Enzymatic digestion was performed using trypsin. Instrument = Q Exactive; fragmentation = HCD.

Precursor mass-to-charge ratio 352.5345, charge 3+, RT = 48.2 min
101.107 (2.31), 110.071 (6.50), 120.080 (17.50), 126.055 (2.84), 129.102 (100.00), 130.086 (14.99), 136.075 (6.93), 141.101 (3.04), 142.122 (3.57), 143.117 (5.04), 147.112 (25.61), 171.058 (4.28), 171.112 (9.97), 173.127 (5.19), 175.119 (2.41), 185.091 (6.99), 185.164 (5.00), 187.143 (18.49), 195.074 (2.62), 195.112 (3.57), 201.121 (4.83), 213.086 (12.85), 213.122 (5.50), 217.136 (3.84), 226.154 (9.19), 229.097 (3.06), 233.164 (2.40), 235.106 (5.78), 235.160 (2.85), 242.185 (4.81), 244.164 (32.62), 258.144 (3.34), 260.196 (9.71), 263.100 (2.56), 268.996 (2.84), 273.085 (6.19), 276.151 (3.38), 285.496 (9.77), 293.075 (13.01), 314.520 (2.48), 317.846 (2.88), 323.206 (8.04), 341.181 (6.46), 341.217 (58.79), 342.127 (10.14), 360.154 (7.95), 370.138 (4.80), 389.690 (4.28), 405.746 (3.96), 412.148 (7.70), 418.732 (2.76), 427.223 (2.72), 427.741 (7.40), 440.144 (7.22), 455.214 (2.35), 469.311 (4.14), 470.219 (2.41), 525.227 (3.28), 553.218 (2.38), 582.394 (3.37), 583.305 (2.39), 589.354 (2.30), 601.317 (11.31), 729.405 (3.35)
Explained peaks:
mz,ion
147.112,y1
244.164,y2
341.217,y3
171.112,y3²⁺
469.311,y4
235.160,y4²⁺
582.394,y5
314.520,y8³⁺
129.102,y1-H2O
130.086,y1-NH3
226.154,y2-H2O
323.206,y3-H2O
195.074,b2-NH3
360.154,PDF internal
101.107,imm K
120.080,imm F
Top hit: NPDFLKPPK [near certain, 99%]
Calculated mass: 1054.5811 Da
Mass error: +0.5 ppm
Share of listed intensity explained: 54%
Cleavages seen: 6 of 8
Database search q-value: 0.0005
Stretches of unproven order: P2-F4